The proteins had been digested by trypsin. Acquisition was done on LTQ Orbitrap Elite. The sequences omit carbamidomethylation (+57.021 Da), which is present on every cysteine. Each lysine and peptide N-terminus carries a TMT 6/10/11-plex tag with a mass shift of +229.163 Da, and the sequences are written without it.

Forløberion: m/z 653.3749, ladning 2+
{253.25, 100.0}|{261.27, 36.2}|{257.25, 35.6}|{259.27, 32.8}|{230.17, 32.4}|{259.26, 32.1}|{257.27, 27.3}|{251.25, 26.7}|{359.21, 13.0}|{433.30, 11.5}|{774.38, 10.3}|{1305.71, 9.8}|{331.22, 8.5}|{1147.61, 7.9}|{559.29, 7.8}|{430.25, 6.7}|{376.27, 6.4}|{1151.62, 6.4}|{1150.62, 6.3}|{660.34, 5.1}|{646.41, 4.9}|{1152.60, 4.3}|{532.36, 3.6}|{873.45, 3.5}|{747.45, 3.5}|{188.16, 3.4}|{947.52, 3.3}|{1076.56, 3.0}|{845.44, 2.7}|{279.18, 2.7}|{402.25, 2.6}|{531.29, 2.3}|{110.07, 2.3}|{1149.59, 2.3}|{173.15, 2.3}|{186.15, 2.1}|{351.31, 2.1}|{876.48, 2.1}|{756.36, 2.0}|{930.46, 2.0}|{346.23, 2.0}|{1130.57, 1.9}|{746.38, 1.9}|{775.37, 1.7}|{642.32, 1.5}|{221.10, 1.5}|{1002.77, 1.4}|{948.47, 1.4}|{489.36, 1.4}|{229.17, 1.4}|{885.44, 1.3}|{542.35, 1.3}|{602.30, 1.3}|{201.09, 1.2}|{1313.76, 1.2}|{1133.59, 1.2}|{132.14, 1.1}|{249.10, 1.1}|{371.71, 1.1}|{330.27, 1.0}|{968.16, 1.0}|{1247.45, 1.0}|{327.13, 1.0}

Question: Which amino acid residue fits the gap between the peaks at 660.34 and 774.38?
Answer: The peaks are 114.04 apart, matching asparagine (N) with residue mass 114.04.

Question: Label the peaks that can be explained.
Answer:
376.27,y1 +K
433.30,y2 +G
532.36,y3 +V
646.41,y4 +N
747.45,y5 +T
359.21,b1 +E
430.25,b2 +A
559.29,b3 +E
660.34,b4 +T
774.38,b5 +N
873.45,b6 +V
331.22,a1
402.25,a2
531.29,a3
746.38,a5
230.17,intact tag

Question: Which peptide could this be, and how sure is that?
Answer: {"EAETNVGK": "99%"}

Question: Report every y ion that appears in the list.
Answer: y1, y2, y3, y4 and y5.